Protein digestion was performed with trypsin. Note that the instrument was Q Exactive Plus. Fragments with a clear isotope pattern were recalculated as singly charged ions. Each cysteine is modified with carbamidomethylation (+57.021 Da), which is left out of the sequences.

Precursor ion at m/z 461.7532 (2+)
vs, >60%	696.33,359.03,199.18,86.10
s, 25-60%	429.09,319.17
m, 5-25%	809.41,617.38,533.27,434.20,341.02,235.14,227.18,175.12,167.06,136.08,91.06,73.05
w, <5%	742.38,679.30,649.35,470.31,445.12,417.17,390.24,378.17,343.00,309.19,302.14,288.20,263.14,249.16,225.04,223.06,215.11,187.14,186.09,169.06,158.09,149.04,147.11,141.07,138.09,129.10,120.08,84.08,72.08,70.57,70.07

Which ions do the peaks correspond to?
175.12,y1
319.17,y3
434.20,y4
533.27,y5
696.33,y6
809.41,y7
227.18,b2
390.24,b3
158.09,y1-NH3
215.11,y2-NH3
302.14,y3-NH3
417.17,y4-NH3
679.30,y6-NH3
199.18,a2
235.14,int. YV-CO
263.14,int. YV
378.17,int. YVD
72.08,immonium V
86.10,immonium L/I
136.08,immonium Y

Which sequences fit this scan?
LIYVDSGR (very high)

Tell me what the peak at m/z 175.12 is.
The peak at m/z 175.12 belongs to y1, i.e. the last residue (R), charge 1+.

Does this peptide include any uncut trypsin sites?
None were missed.

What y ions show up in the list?
y1, y3, y4, y5, y6 and y7.